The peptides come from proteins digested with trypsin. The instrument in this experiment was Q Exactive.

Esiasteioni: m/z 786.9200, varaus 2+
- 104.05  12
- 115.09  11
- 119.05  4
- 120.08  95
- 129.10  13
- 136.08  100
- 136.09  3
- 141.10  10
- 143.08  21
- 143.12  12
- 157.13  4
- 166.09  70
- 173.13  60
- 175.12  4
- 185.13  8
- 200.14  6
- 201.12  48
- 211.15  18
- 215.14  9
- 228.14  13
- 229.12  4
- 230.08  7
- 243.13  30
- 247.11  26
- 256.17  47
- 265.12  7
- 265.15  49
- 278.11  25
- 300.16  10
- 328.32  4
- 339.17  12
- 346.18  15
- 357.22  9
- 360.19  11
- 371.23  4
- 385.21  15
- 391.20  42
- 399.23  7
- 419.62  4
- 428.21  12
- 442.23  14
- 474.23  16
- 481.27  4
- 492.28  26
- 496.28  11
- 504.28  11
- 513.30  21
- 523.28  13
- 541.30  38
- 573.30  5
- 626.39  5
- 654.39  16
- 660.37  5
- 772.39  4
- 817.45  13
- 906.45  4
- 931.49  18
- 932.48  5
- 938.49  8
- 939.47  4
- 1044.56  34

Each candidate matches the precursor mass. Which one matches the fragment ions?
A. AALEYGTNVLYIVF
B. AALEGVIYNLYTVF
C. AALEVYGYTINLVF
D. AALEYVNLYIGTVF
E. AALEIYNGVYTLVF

B fits best.

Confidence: secure
Fragment assignments:
m/z 115.09: a2+
m/z 120.08: immonium F
m/z 136.08: immonium Y
m/z 143.08: b2+
m/z 157.13: internal-AL-CO
m/z 166.09: y1+
m/z 173.13: internal-TV-CO
m/z 185.13: internal-AL
m/z 200.14: internal-NL-CO
m/z 201.12: internal-TV
m/z 215.14: internal-LE-CO
m/z 228.14: internal-NL
m/z 243.13: internal-LE
m/z 256.17: b3+
m/z 265.15: y2+
m/z 278.11: internal-YN
m/z 300.16: internal-LEG
m/z 357.22: a4+
m/z 385.21: b4+
m/z 391.20: internal-IYN
m/z 442.23: b5+
m/z 504.28: internal-IYNL
m/z 513.30: a6+
m/z 523.28: b6-H2O+
m/z 541.30: b6+
m/z 626.39: a7+
m/z 654.39: b7+
m/z 817.45: b8+
m/z 931.49: b9+
m/z 1044.56: b10+